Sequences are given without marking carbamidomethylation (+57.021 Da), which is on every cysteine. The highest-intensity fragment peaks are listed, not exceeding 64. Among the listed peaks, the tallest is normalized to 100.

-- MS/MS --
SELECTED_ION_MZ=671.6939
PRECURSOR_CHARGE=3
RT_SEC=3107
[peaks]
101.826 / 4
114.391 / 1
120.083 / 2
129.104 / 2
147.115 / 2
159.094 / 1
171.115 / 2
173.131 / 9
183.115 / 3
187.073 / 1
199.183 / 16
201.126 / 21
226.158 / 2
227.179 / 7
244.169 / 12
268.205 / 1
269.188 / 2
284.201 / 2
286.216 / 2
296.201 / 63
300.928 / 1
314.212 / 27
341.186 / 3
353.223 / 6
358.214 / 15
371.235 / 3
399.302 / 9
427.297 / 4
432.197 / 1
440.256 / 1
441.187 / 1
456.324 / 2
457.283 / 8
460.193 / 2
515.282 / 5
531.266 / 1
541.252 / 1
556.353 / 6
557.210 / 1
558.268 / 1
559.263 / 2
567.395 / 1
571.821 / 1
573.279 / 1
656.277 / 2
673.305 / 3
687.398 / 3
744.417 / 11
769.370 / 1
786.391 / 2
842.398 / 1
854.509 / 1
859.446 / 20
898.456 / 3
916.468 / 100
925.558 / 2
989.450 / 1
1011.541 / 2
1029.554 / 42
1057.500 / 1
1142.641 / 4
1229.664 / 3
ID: KPEQM[+15.9949]PDFVADATPLLPK (0.90)
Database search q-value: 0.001 | Observed mass: 2012.060 Da | Stretches of unproven order: K1-P2, E3-F8, V9-A10, D11-T13, P14-L16
Peak identities: 120.08 [F immonium], 129.10 [y1-H2O], 147.12 [y1], 226.16 [b2], 244.17 [y2], 284.20 [y5^2+], 567.40 [y5], 854.51 [y8], 989.45 [b8]

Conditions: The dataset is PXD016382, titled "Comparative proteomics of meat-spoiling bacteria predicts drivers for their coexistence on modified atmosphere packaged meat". Sample conditions: material: bacterial cells; medium: meat simulation medium; time: exponential growth phase. Cleavage enzyme: trypsin. Data were collected with HCD fragmentation on Q Exactive HF-X.